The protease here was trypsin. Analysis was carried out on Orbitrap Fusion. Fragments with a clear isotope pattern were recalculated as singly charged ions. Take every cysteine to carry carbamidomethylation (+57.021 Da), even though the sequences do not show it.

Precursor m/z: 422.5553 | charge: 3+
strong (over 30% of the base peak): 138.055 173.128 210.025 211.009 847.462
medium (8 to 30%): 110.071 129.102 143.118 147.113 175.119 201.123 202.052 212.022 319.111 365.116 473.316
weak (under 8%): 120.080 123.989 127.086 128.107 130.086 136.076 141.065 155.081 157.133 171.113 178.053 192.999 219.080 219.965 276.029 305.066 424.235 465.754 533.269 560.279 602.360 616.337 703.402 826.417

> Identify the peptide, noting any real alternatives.
SIAM[Oxidation]GSTEGLKR - very high

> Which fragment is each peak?
173.128: a2
175.119: y1
201.123: b2
424.235: y8 2+
473.316: y4
533.269: y10 2+
602.360: y5
703.402: y6
847.462: y8

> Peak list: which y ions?
y1, y4, y5, y6, y8 and y10.

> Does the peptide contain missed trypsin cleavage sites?
After K11; 1 in total.

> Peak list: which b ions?
b2.